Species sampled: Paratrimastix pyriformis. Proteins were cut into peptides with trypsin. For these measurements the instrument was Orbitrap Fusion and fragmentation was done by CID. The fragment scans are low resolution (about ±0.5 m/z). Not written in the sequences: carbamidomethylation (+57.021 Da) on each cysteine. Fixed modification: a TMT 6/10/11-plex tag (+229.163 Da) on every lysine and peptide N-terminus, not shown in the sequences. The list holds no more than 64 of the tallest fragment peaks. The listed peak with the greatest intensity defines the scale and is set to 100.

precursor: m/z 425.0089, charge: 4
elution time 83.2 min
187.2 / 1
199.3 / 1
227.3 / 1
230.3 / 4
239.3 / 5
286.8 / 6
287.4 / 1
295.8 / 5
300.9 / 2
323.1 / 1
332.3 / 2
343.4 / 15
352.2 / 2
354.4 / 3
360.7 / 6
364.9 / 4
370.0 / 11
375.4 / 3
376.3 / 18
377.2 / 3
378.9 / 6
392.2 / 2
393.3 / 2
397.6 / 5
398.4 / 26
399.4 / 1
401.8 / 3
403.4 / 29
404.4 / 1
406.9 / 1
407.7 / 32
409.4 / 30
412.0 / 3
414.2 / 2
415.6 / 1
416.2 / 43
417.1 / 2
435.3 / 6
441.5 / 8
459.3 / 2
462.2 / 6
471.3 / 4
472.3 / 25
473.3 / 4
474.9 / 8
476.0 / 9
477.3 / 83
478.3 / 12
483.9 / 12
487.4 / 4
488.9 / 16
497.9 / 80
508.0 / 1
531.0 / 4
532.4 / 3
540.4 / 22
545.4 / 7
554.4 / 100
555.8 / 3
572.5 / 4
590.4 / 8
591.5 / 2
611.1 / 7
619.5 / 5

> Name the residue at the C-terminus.
Lysine (K).

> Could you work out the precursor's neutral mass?
Evaluating 4 × (m/z − 1.00728) gives 1696.006 Da.

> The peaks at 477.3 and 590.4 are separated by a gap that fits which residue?
The residue mass of leucine or isoleucine (L/I) is 113.1, which matches the gap of 113.1.

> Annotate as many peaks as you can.
554.4 -> b7^2+, 477.3 -> y2, 497.9 -> b6^2+, 407.7 -> b8^3+, 409.4 -> y8^3+, 472.3 -> b2, 376.3 -> y1, 488.9 -> b6-H2O^2+, 478.3 -> y2 13C, 590.4 -> y3, 441.5 -> b9^3+, 619.5 -> b3, 471.3 -> y6^2+, 473.3 -> b2 13C, 377.2 -> y1 13C

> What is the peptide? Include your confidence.
LEFHTHILTK
Confidence in the match: 99%

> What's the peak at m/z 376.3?
The ion observed at m/z 376.3 is y1. It represents the last residue (K), charge 1+.

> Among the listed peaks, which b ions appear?
b2, b3, b6, b7, b8 and b9.